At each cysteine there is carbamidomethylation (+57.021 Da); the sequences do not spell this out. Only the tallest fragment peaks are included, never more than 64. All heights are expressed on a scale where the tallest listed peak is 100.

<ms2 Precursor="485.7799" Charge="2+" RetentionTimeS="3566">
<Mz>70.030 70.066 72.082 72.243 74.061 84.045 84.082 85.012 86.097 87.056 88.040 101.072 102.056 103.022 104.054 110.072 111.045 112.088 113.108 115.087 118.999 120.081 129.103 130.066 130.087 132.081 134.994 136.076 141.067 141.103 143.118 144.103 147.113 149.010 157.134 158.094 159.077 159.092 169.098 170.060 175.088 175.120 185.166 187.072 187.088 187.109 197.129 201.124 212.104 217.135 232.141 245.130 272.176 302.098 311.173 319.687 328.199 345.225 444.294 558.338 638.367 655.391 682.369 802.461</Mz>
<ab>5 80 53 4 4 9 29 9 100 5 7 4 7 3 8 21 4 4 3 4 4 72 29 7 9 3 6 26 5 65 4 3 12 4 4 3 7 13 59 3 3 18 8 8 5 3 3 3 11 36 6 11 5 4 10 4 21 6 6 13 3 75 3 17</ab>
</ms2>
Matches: {"APFPNVLGR": "99%"}
Molecular formula: C45H71N13O11; Precursor error: +5.8 ppm; Share of listed intensity explained: 69%; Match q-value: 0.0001; From protein: Putative NAD(P) oxidoreductase, FAD-containing subunit (KsCSTR_46790, Q1PW50); Residues: 140-148; Species: Kuenenia stuttgartiensis; Measured neutral mass: 969.545 Da; Residues whose order the peaks leave open: A1-P2
Marked peaks:
86.10 L/I immonium
70.07 P immonium
655.39 y6
120.08 F immonium
141.10 a2
169.10 b2
72.08 V immonium
217.14 internal PF-CO
328.20 y6++
175.12 y1
802.46 y7
558.34 y5
245.13 internal PF
212.10 internal PN
311.17 internal PNV
444.29 y4
345.23 y3
232.14 y2
87.06 N immonium
319.69 y6-NH3++
112.09 R-NH3 immonium
158.09 y1-NH3
638.37 y6-NH3

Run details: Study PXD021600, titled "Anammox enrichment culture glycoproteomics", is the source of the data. The study's record names Candidatus Kuenenia stuttgartensis and Candidatus Brocadia sapporoensis. The sample: material: enrichment culture biomass. The protease here was trypsin. The peptide ions were fragmented by HCD; the mass spectrometer was Q Exactive.